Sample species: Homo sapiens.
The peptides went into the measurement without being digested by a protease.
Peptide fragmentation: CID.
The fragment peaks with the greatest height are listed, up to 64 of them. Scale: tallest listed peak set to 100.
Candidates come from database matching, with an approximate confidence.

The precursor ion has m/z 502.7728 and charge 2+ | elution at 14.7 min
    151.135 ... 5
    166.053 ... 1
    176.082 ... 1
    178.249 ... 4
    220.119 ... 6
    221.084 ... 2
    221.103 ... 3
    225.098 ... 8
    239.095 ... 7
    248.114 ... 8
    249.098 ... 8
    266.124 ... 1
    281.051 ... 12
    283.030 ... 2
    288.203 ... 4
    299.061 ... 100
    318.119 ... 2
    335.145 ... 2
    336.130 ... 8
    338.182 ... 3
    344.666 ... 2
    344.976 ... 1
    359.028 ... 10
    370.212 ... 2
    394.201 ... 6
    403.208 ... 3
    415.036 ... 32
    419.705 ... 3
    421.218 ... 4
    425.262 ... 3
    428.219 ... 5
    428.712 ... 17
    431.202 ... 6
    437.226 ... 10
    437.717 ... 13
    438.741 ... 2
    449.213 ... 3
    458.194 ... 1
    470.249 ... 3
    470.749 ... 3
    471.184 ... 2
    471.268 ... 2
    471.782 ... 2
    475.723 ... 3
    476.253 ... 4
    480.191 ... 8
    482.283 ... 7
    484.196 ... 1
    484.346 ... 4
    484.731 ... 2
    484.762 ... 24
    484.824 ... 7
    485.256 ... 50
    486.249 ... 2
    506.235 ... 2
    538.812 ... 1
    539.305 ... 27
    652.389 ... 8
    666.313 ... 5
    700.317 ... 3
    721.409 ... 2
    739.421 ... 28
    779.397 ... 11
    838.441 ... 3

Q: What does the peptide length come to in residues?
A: Peptide length = 9 residues.

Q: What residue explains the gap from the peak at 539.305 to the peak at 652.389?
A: Taking the difference yields 113.084, in agreement with leucine or isoleucine (L/I), residue mass 113.084.

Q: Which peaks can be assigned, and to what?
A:
  288.203 y(2)+ +RL
  425.262 y(3)+ +H
  482.283 y(4)+ +G
  539.305 y(5)+ +G
  652.389 y(6)+ +L
  739.421 y(7)+ +S
  370.212 y(7)++
  438.741 y(8)++ +H
  266.124 b(2)+ +QH
  437.226 b(8)++
  721.409 y(7)-H2O+
  248.114 b(2)-H2O+
  249.098 b(2)-NH3+
  335.145 b(3)-H2O+
  336.130 b(3)-NH3+
  449.213 b(4)-NH3+
  506.235 b(5)-NH3+
  700.317 b(7)-NH3+
  428.219 b(8)-H2O++
  428.712 b(8)-NH3++
  338.182 int. HSL

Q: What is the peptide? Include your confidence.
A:
  QHSLGGHRL, probability 99%

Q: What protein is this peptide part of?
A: Speckle targeted PIP5K1A-regulated poly(A) polymerase (TUT1, Q9H6E5), residues 113 to 121.